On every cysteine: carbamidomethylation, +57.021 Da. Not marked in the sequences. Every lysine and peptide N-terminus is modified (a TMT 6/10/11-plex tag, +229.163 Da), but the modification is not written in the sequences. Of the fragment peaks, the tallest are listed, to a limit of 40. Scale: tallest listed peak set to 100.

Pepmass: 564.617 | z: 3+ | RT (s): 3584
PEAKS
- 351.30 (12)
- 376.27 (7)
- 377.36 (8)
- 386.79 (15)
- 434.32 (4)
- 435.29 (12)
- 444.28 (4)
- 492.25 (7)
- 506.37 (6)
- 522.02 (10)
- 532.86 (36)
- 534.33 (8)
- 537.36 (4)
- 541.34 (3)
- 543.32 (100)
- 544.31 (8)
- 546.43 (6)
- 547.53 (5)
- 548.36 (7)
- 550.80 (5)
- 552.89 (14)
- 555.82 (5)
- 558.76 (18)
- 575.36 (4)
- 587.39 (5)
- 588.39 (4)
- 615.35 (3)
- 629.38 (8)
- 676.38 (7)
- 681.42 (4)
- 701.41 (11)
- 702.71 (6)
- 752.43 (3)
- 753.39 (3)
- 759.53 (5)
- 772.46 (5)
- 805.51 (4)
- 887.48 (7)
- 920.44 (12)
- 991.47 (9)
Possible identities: {"FGNQEDAHEFLR": 0.99}
Modifications: only the fixed ones | Elemental formula: C72[13C]4H111N20[15N]O23 | Share of listed intensity explained: 38% | Protein match: Ubiquitin carboxyl-terminal hydrolase 36 (USP36, Q9P275) | Taxon: Homo sapiens | Observed mass: 1690.829 Da
Interpreted peaks:
351.30,y5^2+
377.36,b1
386.79,y6^2+
434.32,b2
435.29,y3
444.28,y7^2+
548.36,b3
555.82,b8-18^2+
558.76,precursor-18^3+
629.38,b9^2+
676.38,b4
701.41,y5
759.53,b11^2+
772.46,y6
805.51,b5
887.48,y7
920.44,b6
991.47,b7

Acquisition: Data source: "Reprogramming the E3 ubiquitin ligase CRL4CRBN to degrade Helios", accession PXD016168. Species sampled: Homo sapiens. Recorded for this sample: run type: fraction series; strain: Jurkat; material: cells; health: T-cell acute lymphoblastic leukemia cell line; time: 4 hours; tmt channels: vehicle (DMSO) x3, ALV1 1 µM, ALV2 1 µM; fraction: 7. Protease: trypsin. The fragmentation method was CID, and the measurements were made on Orbitrap Fusion Lumos. Fragment masses are of low resolution, good to about 0.5 m/z.